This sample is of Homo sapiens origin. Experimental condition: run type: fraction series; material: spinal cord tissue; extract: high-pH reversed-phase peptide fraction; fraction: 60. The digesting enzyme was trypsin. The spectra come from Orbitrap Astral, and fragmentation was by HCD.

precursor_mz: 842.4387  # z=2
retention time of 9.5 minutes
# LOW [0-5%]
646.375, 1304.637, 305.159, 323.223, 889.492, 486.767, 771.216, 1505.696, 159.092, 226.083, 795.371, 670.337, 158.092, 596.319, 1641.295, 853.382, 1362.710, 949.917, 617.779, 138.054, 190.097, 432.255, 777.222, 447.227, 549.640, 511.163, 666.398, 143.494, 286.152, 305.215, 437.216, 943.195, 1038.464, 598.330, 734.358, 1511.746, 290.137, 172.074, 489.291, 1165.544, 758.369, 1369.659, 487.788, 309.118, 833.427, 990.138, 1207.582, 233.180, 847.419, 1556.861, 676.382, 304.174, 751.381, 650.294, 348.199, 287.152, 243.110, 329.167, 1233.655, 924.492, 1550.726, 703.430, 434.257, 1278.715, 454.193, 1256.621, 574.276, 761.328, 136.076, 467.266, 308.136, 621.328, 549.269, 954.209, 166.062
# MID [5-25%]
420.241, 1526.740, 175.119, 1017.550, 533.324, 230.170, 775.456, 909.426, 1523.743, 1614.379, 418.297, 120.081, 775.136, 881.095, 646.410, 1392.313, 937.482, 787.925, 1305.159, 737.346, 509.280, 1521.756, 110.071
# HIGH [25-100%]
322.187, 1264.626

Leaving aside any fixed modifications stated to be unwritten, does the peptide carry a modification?
The answer is yes: a TMTpro tag on the N-terminus.

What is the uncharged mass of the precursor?
1682.863 Da, where the mass equals 2 times (m/z − 1.00728).

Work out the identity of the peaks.
175.119 = y1 +R, 322.187 = y2 +F, 437.216 = y3 +D, 795.371 = y6 +QVM, 909.426 = y7 +N, 1038.464 = y8 +E, 1264.626 = y10 +II, 420.241 = b1 +(+304.21)-D, 533.324 = b2 +I, 646.410 = b3 +I, 775.456 = b4 +E, 889.492 = b5 +N, 1017.550 = b6 +Q, 158.092 = y1-NH3, 304.174 = y2-H2O, 305.159 = y2-NH3, 650.294 = y5-NH3, 833.427 = parent-H2O^2, 243.110 = internal-NQ, 120.081 = immonium F, 305.215 = whole tag

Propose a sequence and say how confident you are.
- (+304.21)-DIIENQVMDFR (99%)

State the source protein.
Glutathione S-transferase Mu 3 (GSTM3, P21266), residues 102 to 112.

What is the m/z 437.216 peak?
m/z 437.216, ion y3, the last 3 residues (DFR), charge 1+.

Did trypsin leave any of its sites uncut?
Missed cleavages: none.